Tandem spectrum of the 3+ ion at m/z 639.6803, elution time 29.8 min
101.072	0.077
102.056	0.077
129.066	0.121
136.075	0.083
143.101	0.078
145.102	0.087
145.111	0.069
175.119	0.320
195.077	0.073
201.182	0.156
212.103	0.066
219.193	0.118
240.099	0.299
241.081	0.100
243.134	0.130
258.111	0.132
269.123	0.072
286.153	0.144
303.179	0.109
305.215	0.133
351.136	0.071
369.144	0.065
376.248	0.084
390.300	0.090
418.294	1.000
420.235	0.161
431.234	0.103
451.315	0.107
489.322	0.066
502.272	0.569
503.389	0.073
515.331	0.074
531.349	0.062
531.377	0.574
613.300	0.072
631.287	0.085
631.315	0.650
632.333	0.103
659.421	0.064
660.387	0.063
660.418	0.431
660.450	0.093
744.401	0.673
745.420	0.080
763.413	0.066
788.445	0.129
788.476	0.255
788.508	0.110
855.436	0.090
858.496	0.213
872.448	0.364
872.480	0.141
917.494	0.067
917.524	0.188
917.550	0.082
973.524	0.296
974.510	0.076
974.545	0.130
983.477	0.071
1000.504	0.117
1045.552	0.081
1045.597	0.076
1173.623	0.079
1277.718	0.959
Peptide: (+304.21)-LLEQEQQIEAQQR (0.99)
Precursor error: -4.1 ppm
Share of listed intensity explained: 55%
Backbone bonds with an ion: 12 of 12
From protein: GB1/RHD3-type G domain-containing protein (GBP6, A0ABI7YYN4)
Observed mass: 1916.019 Da
Order taken from the database: none
Assigned peaks:
m/z 101.07: imm(Q)
m/z 175.12: y1
m/z 243.13: int(LE)
m/z 286.15: y2-NH3
m/z 303.18: y2
m/z 390.30: a1
m/z 418.29: b1
m/z 431.23: y3
m/z 502.27: y4
m/z 503.39: a2
m/z 531.38: b2
m/z 613.30: y5-H2O
m/z 631.32: y5
m/z 660.42: b3
m/z 744.40: y6
m/z 788.48: b4
m/z 855.44: y7-NH3
m/z 872.45: y7
m/z 917.52: b5
m/z 983.48: y8-NH3
m/z 1000.50: y8
m/z 1045.60: b6
m/z 1173.62: b7

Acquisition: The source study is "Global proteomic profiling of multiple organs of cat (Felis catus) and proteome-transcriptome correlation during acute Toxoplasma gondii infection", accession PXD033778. Sampled organism(s): Felis catus. The sample: time: 7 days post-infection. Protease: trypsin. MS instrument: TripleTOF 5600.